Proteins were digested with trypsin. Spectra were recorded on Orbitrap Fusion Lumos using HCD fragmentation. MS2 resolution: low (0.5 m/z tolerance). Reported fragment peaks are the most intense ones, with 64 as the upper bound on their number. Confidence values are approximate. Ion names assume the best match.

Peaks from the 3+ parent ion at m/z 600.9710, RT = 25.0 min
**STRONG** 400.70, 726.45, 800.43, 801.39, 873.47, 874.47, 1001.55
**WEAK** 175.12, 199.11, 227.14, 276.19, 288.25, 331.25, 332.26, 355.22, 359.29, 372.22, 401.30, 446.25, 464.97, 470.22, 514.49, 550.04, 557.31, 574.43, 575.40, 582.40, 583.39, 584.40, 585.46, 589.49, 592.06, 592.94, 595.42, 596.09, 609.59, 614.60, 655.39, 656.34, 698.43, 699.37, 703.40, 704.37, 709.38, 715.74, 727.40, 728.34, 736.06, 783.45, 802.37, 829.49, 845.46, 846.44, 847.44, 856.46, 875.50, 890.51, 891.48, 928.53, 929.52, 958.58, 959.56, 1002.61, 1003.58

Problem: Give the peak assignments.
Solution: 175.12 -> y1 +R; 331.25 -> y3 +GV; 446.25 -> y4 +D; 574.43 -> y5 +Q; 703.40 -> y6 +E; 800.43 -> y7 +P; 928.53 -> y8 +K; 464.97 -> y8(2+); 609.59 -> y11(2+) +AAF; 372.22 -> b3 +NTR; 584.40 -> b5 +PD; 655.39 -> b6 +A; 726.45 -> b7 +A; 873.47 -> b8 +F; 1001.55 -> b9 +K; 550.04 -> b10(2+) +P; 736.06 -> b13(2+) +EQD; 783.45 -> y7-17; 199.11 -> b2-17; 355.22 -> b3-17; 709.38 -> b7-17; 856.46 -> b8-17; 698.43 -> a7; 845.46 -> a8; 400.70 -> y7(2+) or y11-18(3+); 595.42 -> prec-18(3+); 575.40 -> y5 isotope; 585.46 -> b5 isotope; 656.34 -> b6 isotope; 704.37 -> y6 isotope; 727.40 -> b7 isotope; 801.39 -> y7 isotope; 874.47 -> b8 isotope; 929.52 -> y8 isotope; 1002.61 -> b9 isotope

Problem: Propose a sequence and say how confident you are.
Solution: NTRPDAAFKPEQDGVR (prob. 99%)

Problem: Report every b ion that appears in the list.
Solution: b3, b5, b6, b7, b8, b9, b10 and b13.

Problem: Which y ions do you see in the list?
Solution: y1, y3, y4, y5, y6, y7, y8 and y11.

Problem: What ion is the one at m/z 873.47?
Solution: The ion observed at m/z 873.47 is b8. It represents the first 8 residues (NTRPDAAF), charge 1+.

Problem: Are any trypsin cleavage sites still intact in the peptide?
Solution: Missed sites: 0.